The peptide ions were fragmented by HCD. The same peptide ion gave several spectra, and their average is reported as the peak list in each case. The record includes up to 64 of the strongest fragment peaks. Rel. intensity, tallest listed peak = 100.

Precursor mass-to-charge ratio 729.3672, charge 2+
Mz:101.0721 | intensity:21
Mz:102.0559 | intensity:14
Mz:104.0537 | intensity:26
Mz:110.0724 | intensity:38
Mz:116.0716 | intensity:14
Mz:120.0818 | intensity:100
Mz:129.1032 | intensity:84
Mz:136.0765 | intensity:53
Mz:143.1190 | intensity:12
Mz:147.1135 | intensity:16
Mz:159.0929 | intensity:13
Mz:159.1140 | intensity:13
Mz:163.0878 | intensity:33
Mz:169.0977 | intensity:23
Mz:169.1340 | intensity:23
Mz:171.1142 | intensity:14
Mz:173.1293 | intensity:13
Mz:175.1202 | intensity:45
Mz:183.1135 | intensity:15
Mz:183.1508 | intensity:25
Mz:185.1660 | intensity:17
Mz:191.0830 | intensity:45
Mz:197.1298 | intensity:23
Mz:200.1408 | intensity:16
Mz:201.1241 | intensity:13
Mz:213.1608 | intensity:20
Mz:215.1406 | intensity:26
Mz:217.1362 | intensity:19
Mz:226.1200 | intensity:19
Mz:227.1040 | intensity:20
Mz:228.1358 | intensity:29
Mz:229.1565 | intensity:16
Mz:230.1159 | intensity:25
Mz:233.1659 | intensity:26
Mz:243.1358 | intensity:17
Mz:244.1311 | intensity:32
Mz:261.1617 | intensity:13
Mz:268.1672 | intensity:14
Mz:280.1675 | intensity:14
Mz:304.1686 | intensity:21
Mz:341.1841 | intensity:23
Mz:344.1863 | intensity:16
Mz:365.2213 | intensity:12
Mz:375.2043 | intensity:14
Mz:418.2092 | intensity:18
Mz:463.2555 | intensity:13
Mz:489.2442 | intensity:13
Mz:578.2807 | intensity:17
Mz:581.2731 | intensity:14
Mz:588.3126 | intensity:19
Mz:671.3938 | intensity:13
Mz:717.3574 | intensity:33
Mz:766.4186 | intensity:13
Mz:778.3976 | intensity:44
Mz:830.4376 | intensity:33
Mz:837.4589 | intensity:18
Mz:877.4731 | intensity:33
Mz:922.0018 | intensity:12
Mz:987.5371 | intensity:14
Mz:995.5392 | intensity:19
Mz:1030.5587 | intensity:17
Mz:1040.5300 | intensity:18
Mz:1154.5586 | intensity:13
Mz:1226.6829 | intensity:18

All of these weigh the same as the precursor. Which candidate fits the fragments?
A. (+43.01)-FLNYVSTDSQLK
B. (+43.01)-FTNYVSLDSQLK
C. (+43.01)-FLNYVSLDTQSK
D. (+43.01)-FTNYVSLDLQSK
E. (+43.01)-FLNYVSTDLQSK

Final answer: C, (+43.01)-FLNYVSLDTQSK.

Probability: 0.99
Peaks accounted for: 101.0721 [immonium Q], 120.0818 [immonium F], 129.1032 [y1-H2O], 136.0765 [immonium Y], 147.1135 [y1], 163.0878 [a1], 191.0830 [b1], 304.1686 [b2], 418.2092 [b3], 463.2555 [y4], 578.2807 [y5], 581.2731 [b4], 778.3976 [y7], 877.4731 [y8], 1040.5300 [y9], 1154.5586 [y10]